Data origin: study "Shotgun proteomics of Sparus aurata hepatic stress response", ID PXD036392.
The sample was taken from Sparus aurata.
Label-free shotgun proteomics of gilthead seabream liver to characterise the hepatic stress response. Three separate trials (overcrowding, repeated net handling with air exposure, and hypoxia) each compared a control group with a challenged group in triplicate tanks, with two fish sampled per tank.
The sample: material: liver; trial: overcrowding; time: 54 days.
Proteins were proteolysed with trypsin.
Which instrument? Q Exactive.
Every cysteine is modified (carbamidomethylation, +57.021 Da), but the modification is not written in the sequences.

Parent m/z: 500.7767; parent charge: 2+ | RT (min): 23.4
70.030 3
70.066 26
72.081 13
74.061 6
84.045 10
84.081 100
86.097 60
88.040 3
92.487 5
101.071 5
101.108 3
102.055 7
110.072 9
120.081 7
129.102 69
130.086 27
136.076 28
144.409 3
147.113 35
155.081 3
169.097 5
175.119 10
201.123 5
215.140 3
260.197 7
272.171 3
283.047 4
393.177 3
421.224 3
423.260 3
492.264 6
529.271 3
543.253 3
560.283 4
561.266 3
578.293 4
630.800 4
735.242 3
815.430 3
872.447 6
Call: KGYQTYIK
Posterior probability: 99%
Next best: none in contention
PTMs: none
Molecular formula: C47H73N11O13
Precursor mass error: -0.1 ppm
Explained intensity: 76%
Bonds covered: 5 of 7
Source protein: Translationally-controlled tumor protein homolog (TPT1, A0A671WRH3)
Observed mass: 999.539 Da
Peak identities:
y1 +K: 147.11
y2 +I: 260.20
y3 +Y: 423.26
y6 +YQT: 815.43
y7 +G: 872.45
b5: 578.29
y1-H2O: 129.10
y1-NH3: 130.09
b2-NH3: 169.10
b5-H2O: 560.28
b5-NH3: 561.27
a1: 101.11
precursor-NH3++: 492.26
YQT internal: 393.18
imm(T): 74.06
imm(Q-NH3): 84.05
imm(K-NH3): 84.08
imm(L/I): 86.10
imm(Q): 101.07
imm(Y): 136.08